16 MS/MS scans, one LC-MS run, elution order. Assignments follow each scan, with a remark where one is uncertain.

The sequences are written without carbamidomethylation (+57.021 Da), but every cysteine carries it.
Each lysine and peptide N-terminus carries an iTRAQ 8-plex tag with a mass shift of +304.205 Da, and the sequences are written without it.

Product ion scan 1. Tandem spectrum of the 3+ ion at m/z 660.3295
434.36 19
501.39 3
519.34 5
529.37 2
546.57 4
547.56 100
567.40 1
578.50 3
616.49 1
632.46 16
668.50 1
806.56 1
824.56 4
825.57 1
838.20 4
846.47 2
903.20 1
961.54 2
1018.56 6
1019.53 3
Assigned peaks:
- 434.36: y11-H2O(3+)
- 578.50: y10(2+)
- 824.56: b5
- 825.57: b5 13C
- 846.47: y7
Likeliest peptide: PTGTYHGDSDLQLDR [highly likely]

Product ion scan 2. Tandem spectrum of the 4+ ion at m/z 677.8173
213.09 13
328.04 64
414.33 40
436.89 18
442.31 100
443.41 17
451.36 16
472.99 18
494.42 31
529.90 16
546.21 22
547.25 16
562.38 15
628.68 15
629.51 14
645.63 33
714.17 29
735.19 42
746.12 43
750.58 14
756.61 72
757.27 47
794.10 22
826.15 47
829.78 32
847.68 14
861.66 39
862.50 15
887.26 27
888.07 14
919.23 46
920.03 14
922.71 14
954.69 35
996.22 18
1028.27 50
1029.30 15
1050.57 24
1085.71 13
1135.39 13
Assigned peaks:
- 328.04: b3(2+)
- 414.33: a1
- 436.89: b5(2+)
- 442.31: b1
- 443.41: b1 13C
- 494.42: b6(2+)
- 529.90: b7(2+) or y8(2+)
- 746.12: y12(2+)
- 756.61: y19(3+)
- 826.15: y13(2+) or b12(2+)
- 861.66: y14(2+)
- 919.23: y15(2+)
- 954.69: y16(2+)
- 1028.27: y17(2+)
- 1085.71: y18(2+)
Likeliest peptide: HPDFADACGLM(ox)N(deam)NNIEEQRR [about even]; HPDFADACGLM(ox)NN(deam)NIEEQRR [less likely]; HPDFADACGLM(ox)NNN(deam)IEEQRR [less likely]
The site of the modification is ambiguous.

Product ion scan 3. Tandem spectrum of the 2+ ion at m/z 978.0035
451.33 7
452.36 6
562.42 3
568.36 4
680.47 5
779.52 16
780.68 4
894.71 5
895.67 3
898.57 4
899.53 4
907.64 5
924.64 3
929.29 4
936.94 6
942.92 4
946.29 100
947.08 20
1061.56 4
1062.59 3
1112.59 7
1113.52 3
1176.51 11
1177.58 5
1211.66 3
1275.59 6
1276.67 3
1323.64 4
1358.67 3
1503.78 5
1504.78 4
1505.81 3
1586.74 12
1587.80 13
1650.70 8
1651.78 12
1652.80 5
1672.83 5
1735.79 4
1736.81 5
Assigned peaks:
- 451.33: y1
- 562.42: y2-NH3
- 680.47: y3
- 779.52: y4
- 780.68: y4 13C
- 1061.56: b5
- 1062.59: b5 13C
- 1176.51: b6
- 1177.58: b6 13C
- 1275.59: b7
- 1276.67: b7 13C
- 1323.64: y8-NH3
- 1358.67: b8-H2O
- 1503.78: y9
Likeliest peptide: M(ox)YW(diox)EVDVTQK [highly likely]

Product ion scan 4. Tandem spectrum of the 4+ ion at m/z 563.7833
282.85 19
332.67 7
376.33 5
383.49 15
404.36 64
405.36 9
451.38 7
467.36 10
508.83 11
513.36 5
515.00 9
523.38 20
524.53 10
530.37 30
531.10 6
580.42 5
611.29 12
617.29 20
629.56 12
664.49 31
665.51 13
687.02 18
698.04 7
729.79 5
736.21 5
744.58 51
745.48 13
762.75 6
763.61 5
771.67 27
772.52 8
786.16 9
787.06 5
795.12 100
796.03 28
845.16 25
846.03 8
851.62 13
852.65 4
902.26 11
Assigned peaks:
- 376.33: a1
- 383.49: b4(2+)
- 404.36: b1
- 405.36: b1 13C
- 451.38: y1
- 523.38: a2
- 530.37: y2-H2O or y10(3+)
- 617.29: y12(3+)
- 629.56: y7(2+)
- 664.49: b3
- 665.51: b3 13C
- 687.02: y8(2+)
- 698.04: b9(2+)
- 744.58: y9(2+)
- 771.67: b10(2+)
- 795.12: y10(2+)
- 851.62: y11(2+)
Likeliest peptide: VFITDDFHDM(ox)M(diox)PK [about even]; VFITDDFHDMM(diox)P(ox)K [less likely]
The site of the modification is ambiguous.

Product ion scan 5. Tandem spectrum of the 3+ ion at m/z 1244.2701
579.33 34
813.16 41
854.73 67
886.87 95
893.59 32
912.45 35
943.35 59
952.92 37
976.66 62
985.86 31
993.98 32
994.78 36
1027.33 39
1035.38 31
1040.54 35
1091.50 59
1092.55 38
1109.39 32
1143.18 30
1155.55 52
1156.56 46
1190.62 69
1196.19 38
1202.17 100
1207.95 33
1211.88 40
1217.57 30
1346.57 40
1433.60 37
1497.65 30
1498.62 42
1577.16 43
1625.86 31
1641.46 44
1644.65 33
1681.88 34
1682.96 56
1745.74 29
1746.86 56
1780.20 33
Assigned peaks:
- 813.16: b9(2+)
- 943.35: b11(2+)
- 1040.54: y8
- 1155.55: y9
- 1156.56: y9 13C
- 1346.57: b18(2+)
- 1497.65: y12
- 1644.65: y13
- 1745.74: y14
Likeliest peptide: LKEAQNTCAM(ox)LTTFNEVDMSNIQEM(diox)R [less likely]; LKEAQNTCAM(ox)LTTFNEVDM(diox)SNIQEMR [less likely]
The site of the modification is ambiguous.

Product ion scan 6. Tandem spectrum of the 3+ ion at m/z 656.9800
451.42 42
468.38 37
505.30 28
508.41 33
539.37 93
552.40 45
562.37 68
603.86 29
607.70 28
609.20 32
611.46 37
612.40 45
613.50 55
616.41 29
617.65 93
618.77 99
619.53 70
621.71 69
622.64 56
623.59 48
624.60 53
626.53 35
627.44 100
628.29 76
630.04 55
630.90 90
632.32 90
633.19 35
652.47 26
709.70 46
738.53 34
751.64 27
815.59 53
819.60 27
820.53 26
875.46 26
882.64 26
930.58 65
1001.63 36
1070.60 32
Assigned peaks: nothing assigned
Likeliest peptide: no confident match

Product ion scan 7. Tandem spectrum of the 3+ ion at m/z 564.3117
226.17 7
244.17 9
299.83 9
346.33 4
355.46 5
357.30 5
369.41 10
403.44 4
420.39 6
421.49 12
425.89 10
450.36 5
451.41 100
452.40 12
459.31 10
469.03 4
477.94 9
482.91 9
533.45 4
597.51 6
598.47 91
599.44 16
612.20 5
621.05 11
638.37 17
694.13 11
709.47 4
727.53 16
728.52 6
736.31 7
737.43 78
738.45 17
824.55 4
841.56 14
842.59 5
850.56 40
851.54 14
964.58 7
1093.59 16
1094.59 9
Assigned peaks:
- 226.17: y1(2+)
- 299.83: y2(2+)
- 369.41: b3(2+)
- 420.39: b1
- 421.49: y4(2+)
- 425.89: b4(2+)
- 451.41: y1
- 452.40: y1 13C
- 469.03: y5-H2O(2+)
- 477.94: y5(2+)
- 482.91: b5(2+)
- 598.47: y2
- 599.44: y2 13C
- 621.05: b7(2+)
- 638.37: b2
- 727.53: y3
- 728.52: y3 13C
- 737.43: b3
- 738.45: b3 13C
- 824.55: y4-NH3
- 841.56: y4
- 842.59: y4 13C
- 850.56: b4
- 851.54: b4 13C
- 964.58: b5
- 1093.59: b6
- 1094.59: b6 13C
Likeliest peptide: DW(diox)VLNEFK [highly likely]

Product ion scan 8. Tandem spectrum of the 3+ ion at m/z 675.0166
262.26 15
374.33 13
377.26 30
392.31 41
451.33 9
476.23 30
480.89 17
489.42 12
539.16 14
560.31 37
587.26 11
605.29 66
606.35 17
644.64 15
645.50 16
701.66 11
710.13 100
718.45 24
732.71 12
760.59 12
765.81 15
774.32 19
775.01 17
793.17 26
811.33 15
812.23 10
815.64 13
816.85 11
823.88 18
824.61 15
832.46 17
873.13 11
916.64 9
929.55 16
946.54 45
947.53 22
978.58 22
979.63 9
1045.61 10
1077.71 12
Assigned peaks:
- 262.26: y2
- 377.26: y3
- 392.31: b1
- 476.23: y4
- 489.42: b2
- 560.31: b3
- 605.29: y5
- 606.35: y5 13C
- 644.64: b9-H2O(2+)
- 645.50: a4
- 710.13: b10(2+)
- 718.45: y6
- 732.71: y12(2+)
- 760.59: b5
- 774.32: b11(2+)
- 823.88: b12(2+)
- 832.46: y7
- 946.54: y8
- 947.53: y8 13C
- 978.58: b6
- 979.63: b6 13C
- 1045.61: y9
- 1077.71: b7
Likeliest peptide: SPAISW(diox)VNNLEVDSR [highly likely]

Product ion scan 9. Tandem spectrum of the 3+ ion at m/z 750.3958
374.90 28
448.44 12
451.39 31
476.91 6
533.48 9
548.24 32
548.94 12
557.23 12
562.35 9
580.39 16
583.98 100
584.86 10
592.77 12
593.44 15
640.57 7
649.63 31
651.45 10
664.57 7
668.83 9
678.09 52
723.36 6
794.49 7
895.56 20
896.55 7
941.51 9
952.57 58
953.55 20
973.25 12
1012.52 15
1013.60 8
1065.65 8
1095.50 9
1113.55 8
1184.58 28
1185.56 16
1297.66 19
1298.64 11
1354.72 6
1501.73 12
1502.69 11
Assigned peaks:
- 374.90: y4(2+)
- 448.44: y5(2+)
- 451.39: y1
- 476.91: y6(2+)
- 533.48: y7(2+)
- 548.24: a3 or b7-H2O(2+)
- 557.23: b7(2+)
- 562.35: y2-H2O
- 580.39: y2
- 583.98: b8-H2O(2+)
- 592.77: b8(2+)
- 640.57: b9-H2O(2+)
- 649.63: b9(2+)
- 651.45: y3
- 668.83: b10-H2O(2+)
- 678.09: b10(2+)
- 794.49: b4
- 895.56: y5
- 896.55: y5 13C
- 941.51: b5
- 952.57: y6
- 953.55: y6 13C
- 1012.52: b6
- 1013.60: b6 13C
- 1065.65: y7
- 1095.50: b7-H2O
- 1113.55: b7
- 1184.58: b8
- 1185.56: b8 13C
- 1297.66: b9
- 1298.64: b9 13C
- 1354.72: b10
- 1501.73: b11
- 1502.69: b11 13C
Likeliest peptide: GVDW(diox)FATAIGM(ox)PAEK [highly likely]

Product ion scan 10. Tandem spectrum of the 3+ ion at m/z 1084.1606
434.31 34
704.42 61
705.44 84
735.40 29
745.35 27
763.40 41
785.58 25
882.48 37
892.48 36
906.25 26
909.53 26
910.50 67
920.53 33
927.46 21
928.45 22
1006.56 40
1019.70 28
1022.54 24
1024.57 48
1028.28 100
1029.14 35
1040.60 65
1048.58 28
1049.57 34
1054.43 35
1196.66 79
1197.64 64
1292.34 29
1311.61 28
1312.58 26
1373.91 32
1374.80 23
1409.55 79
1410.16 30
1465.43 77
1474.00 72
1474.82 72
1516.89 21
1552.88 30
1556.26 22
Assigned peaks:
- 434.31: b1
- 704.42: y6
- 909.53: y15(2+)
- 920.53: y8
- 1028.28: b14(2+)
- 1196.66: y10
- 1197.64: y10 13C
- 1292.34: y21(2+)
- 1311.61: y11
- 1312.58: y11 13C
- 1373.91: y22(2+)
- 1409.55: y23(2+)
- 1465.43: b22(2+)
Likeliest peptide: EAYCLQYSNNLQEDIYSETSGHFR and a sodium ion in place of a proton (+21.982 Da), position not fixed by the fragments [about even]

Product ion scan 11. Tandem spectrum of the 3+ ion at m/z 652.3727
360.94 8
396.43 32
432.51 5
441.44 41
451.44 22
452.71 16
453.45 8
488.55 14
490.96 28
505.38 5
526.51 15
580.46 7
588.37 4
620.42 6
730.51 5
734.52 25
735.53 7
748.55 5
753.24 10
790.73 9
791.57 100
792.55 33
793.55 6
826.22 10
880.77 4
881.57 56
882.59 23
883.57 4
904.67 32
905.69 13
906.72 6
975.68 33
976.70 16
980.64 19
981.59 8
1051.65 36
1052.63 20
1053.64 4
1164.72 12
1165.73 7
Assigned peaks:
- 360.94: y4(2+)
- 396.43: y5(2+)
- 441.44: b5(2+)
- 451.44: y1
- 452.71: y6(2+)
- 488.55: y7(2+)
- 490.96: b6(2+)
- 505.38: b2
- 526.51: b7(2+)
- 580.46: y2
- 734.52: b4
- 735.53: b4 13C
- 753.24: b12(2+)
- 791.57: y5
- 792.55: y5 13C
- 881.57: b5
- 882.59: b5 13C
- 904.67: y6
- 905.69: y6 13C
- 975.68: y7
- 976.70: y7 13C
- 980.64: b6
- 981.59: b6 13C
- 1051.65: b7
- 1052.63: b7 13C
- 1164.72: b8
- 1165.73: b8 13C
Likeliest peptide: TVDNFVALAT(-h2o)GEK [highly likely]

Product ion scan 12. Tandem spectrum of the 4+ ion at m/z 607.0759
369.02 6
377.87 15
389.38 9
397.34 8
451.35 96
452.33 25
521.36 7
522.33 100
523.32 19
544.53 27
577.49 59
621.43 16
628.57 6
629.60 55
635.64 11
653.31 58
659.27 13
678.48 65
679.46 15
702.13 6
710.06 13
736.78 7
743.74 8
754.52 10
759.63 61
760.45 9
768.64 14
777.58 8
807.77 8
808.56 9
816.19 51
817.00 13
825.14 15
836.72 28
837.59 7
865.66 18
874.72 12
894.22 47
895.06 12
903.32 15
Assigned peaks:
- 377.87: b4(2+)
- 389.38: y5(2+)
- 451.35: y1
- 521.36: b2-H2O
- 522.33: y2
- 523.32: y2 13C
- 621.43: y3
- 653.31: b3
- 678.48: y4
- 679.46: y4 13C
- 710.06: b9-H2O(2+)
- 743.74: y10(2+)
- 754.52: b4
- 759.63: b10-H2O(2+) or y5-H2O
- 768.64: b10(2+)
- 777.58: y5
- 816.19: b11-H2O(2+)
- 825.14: b11(2+)
- 836.72: y12(2+)
- 865.66: b12-H2O(2+)
- 874.72: b12(2+)
- 894.22: b13-H2O(2+)
Likeliest peptide: FSNTGEDW(diox)YVLVGVAK [more likely than not]

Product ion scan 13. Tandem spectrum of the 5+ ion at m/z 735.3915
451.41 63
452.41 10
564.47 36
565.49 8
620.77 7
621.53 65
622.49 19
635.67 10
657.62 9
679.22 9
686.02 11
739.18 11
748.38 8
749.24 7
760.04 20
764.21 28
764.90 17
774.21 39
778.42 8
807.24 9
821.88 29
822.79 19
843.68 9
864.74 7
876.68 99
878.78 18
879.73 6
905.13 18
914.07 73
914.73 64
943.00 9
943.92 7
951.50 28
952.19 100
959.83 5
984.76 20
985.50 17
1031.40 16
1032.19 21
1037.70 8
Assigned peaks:
- 451.41: y1
- 452.41: y1 13C
- 564.47: y2
- 565.49: y2 13C
- 621.53: y3
- 622.49: y3 13C
- 635.67: b9(2+)
- 748.38: b4 or b11(2+)
- 878.78: b13(2+)
- 943.00: b14(2+)
- 959.83: y14(2+)
- 1032.19: y25(3+)
Likeliest peptide: QFAPIHAEAPEFIEM(ox)SVEQEILVTGIK plus a sodium ion in place of a proton (+21.982 Da), site not determined [less likely]

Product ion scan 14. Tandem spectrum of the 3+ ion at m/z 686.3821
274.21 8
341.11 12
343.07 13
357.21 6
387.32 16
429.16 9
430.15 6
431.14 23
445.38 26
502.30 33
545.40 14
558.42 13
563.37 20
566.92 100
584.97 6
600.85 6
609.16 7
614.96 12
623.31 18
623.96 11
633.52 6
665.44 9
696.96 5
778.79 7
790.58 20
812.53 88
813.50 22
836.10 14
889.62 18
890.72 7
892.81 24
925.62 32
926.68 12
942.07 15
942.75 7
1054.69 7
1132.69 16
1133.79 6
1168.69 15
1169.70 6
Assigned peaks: nothing assigned
Likeliest peptide: unassigned

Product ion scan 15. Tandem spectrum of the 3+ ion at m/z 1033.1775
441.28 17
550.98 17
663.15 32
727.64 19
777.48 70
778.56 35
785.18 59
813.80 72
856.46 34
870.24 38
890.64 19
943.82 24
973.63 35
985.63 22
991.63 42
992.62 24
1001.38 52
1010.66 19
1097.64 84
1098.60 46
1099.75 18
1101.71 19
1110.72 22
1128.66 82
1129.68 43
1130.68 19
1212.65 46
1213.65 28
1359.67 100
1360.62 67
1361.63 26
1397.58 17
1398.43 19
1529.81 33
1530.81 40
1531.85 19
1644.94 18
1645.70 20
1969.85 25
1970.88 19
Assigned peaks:
- 870.24: y19(3+)
- 943.82: y16(2+)
- 1010.66: y7
- 1212.65: b4
- 1213.65: b4 13C
Likeliest peptide: WKECSVTCGSGVQQREVYCR [less likely]; M(ox)SSIVDRDDSSIFDGLVEEDDK via the M+1 peak [less likely]
More than one peptide fits the precursor and some of the fragments.

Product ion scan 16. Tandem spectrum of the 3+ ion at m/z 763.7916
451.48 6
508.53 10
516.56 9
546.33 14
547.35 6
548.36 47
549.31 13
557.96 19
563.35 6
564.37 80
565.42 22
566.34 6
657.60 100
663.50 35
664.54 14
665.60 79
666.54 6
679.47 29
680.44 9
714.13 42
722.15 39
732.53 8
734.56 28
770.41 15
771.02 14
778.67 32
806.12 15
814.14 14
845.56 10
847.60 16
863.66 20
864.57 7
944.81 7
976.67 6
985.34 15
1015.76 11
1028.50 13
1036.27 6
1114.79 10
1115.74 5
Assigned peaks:
- 451.48: y1
- 508.53: b7(2+)
- 546.33: y2-H2O
- 557.96: b8(2+)
- 564.37: y2
- 565.42: y2 13C
- 657.60: b10(2+)
- 679.47: y3
- 680.44: y3 13C
- 714.13: b11(2+)
- 770.41: b12(2+) or y12-H2O(2+)
- 806.12: b13(2+) or y13-H2O(2+)
- 845.56: b5
- 863.66: y5 or b14(2+)
- 944.81: b6
- 976.67: y6
- 1015.76: b7
- 1114.79: b8
- 1115.74: b8 13C
Likeliest peptide: INEAIVAVQAIIADP(ox)K [about even]

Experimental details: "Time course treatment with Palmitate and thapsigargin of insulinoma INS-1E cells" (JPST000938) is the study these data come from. The analysed material came from Rattus rattus. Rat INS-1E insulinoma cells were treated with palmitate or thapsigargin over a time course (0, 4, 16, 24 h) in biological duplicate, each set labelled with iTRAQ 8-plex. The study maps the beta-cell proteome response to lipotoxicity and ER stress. Experimental condition: material: INS-1E insulinoma cells; strain: INS-1E. Proteins were digested with trypsin. These are CID spectra acquired on LTQ Orbitrap Velos. Low-resolution MS/MS; allow 0.5 m/z on fragment masses.